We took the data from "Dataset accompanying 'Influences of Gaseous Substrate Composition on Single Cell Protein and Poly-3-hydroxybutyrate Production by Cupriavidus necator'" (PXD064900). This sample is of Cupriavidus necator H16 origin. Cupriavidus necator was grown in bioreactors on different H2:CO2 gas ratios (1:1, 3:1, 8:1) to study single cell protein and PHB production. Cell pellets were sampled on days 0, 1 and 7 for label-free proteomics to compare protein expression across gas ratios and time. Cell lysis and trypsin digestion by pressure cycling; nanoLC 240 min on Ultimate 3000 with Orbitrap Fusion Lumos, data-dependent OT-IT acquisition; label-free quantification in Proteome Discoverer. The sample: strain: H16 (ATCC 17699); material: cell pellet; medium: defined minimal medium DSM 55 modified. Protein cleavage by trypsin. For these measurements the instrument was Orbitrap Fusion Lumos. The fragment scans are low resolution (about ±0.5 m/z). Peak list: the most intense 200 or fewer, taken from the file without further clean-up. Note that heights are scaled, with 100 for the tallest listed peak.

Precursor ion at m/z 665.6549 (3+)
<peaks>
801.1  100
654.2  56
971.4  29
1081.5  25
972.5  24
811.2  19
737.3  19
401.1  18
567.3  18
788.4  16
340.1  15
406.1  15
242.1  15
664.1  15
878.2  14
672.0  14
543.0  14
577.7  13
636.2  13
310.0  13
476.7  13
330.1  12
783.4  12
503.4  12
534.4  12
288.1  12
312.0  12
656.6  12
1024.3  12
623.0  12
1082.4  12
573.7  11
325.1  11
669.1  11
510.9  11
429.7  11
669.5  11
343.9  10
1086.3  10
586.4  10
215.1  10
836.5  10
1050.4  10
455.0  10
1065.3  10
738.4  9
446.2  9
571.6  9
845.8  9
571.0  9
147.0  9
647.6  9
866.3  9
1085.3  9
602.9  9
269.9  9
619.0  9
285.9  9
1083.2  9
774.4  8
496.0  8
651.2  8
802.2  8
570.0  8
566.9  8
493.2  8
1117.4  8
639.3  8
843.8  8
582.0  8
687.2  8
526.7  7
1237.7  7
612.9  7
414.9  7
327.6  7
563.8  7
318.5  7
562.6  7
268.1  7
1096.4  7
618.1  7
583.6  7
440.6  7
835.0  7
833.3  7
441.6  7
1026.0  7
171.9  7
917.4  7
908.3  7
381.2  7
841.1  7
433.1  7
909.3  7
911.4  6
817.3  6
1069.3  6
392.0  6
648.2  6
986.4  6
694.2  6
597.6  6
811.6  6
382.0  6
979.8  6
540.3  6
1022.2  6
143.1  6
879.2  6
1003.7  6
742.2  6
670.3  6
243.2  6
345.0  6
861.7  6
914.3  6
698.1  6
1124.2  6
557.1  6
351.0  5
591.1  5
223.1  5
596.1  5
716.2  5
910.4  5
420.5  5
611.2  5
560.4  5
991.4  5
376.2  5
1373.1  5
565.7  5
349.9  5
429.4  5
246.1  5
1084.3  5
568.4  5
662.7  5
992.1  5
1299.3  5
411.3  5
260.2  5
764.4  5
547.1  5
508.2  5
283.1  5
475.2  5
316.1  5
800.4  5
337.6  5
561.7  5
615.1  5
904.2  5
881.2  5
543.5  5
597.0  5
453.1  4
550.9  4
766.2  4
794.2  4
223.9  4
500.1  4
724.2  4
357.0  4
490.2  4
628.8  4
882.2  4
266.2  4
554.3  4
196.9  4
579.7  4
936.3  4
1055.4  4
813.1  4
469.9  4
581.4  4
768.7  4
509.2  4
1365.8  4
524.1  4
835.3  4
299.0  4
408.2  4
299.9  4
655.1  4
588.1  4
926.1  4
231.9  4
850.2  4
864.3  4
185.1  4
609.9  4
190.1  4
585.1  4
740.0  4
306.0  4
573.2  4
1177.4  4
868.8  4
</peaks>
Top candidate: LKPANGDDVNGLM(ox)SADAYK [very high]
Formula: C84H135N23O31S; Calculated mass: 1993.9415 Da; Explained intensity: 24%; Cleavages seen: 12 of 18; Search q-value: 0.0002; Source protein: Glycine cleavage system H protein (gcvH, Q0K5P4); Protein positions: 103-121; Organism: Cupriavidus necator; Neutral mass: 1993.943 Da
What each peak is: 147.0 [y1] | 242.1 [b2] | 310.0 [y2] | 381.2 [y3] | 401.1 [y7^2] | 406.1 [b8^2] | 496.0 [y4] | 567.3 [y5] | 568.4 [y5+i] | 636.2 [y6-H2O] | 654.2 [y6] | 655.1 [y6+i] | 801.1 [y7] | 802.2 [y7+i] | 811.2 [b8] | 914.3 [y8] | 971.4 [y9] | 1024.3 [b10] | 1081.5 [b11] | 1082.4 [b11+i] | 1085.3 [y10]